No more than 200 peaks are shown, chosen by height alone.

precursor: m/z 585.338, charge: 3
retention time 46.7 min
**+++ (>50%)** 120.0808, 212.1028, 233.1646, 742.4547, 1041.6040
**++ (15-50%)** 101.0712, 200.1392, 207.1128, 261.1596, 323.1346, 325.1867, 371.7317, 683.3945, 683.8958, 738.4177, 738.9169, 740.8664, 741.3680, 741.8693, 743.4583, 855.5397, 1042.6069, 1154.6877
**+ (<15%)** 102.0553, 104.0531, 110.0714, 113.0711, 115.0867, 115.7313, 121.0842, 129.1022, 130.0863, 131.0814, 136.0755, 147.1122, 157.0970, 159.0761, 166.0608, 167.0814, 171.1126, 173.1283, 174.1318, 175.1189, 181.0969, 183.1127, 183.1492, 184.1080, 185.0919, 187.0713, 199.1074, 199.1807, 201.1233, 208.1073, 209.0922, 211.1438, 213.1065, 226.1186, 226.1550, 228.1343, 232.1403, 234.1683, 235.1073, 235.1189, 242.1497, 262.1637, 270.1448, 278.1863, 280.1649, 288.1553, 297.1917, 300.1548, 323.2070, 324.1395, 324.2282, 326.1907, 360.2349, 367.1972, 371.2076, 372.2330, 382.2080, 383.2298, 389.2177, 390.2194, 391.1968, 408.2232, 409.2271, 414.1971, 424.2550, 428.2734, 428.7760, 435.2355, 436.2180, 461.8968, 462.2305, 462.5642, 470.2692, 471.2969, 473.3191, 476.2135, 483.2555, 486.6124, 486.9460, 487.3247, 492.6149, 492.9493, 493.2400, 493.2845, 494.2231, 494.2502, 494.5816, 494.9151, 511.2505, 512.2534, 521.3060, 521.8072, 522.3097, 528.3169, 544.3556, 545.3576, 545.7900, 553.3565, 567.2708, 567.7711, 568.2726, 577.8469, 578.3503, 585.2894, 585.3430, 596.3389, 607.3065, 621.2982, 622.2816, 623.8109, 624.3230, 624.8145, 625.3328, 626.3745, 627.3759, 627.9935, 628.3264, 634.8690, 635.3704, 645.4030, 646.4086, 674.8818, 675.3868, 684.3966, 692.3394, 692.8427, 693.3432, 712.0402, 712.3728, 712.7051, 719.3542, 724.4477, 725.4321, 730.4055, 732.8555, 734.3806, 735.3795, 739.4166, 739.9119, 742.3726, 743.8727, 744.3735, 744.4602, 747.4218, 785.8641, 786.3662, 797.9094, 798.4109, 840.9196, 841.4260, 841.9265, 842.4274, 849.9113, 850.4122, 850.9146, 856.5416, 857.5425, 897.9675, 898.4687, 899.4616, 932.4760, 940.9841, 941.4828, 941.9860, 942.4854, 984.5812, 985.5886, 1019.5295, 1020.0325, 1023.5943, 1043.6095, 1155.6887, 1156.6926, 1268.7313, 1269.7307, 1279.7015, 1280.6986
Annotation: 101.0712 [imm(Q)], 102.0553 [imm(E)], 120.0808 [imm(F)], 121.0842 [imm(F) 13C], 159.0761 [int GE-CO], 171.1126 [int IG], 175.1189 [y1], 181.0969 [int PT-H2O], 183.1492 [int LP-CO], 184.1080 [int PN-CO], 187.0713 [int GE], 199.1074 [int PT], 200.1392 [int NI-CO], 211.1438 [int LP], 212.1028 [int PN], 213.1065 [int PN 13C], 226.1186 [int QP], 228.1343 [int NI], 232.1403 [y2], 233.1646 [a2], 234.1683 [a2 13C], 242.1497 [int IQ], 261.1596 [b2], 262.1637 [b2 13C], 270.1448 [int PTA], 300.1548 [int IGE], 323.2070 [y6^2], 325.1867 [int PNI], 326.1907 [int PNI 13C], 360.2349 [y3], 371.2076 [b3-H2O], 371.7317 [y7^2], 372.2330 [y7^2 13C], 382.2080 [int PNIG], 383.2298 [int LPTA], 389.2177 [b3], 390.2194 [b3 13C], 414.1971 [int NIGE], 428.2734 [y8^2], 428.7760 [y8^2 13C], 473.3191 [y4], 511.2505 [int PNIGE], 512.2534 [int PNIGE 13C], 521.3060 [y10^2], 521.8072 [y10^2 13C], 522.3097 [y10^2 13C2], 544.3556 [y5], 545.3576 [y5 13C], 577.8469 [y11^2], 578.3503 [y11^2 13C], 634.8690 [y12^2], 635.3704 [y12^2 13C], 645.4030 [y6], 646.4086 [y6 13C], 674.8818 [y13-NH3^2], 675.3868 [y13-NH3^2 13C], 683.3945 [y13^2], 683.8958 [y13^2 13C], 684.3966 [y13^2 13C2], 724.4477 [y7-H2O], 725.4321 [y7-NH3], 738.4177 [y14-H2O^2], 738.9169 [y14-NH3^2], 739.4166 [y14-NH3^2 13C], 739.9119 [y14-NH3^2 13C2], 742.4547 [y7], 743.4583 [y7 13C], 744.4602 [y7 13C2], 747.4218 [y14^2], 855.5397 [y8], 856.5416 [y8 13C], 857.5425 [y8 13C2], 984.5812 [y9], 985.5886 [y9 13C], 1023.5943 [y10-H2O], 1041.6040 [y10], 1042.6069 [y10 13C], 1043.6095 [y10 13C2], 1154.6877 [y11], 1155.6887 [y11 13C], 1156.6926 [y11 13C2], 1268.7313 [y12], 1269.7307 [y12 13C]
Peptide: FIQPNIGELPTALKGR
Probability correct: 0.99
Also possible: nothing close
Elemental formula: C80H132N22O22
Intensity explained: 63%
Bond coverage: 14 of 15
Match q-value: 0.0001
Source protein: Cytoskeleton-associated protein 5 (CKAP5, Q14008)
Residues: 893-908
Precursor neutral mass: 1752.992 Da

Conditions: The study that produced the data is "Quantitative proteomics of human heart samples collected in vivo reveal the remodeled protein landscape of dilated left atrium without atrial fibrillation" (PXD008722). In terms of species, the sample is from Homo sapiens. The protease used was trypsin. Acquired on Q Exactive with HCD.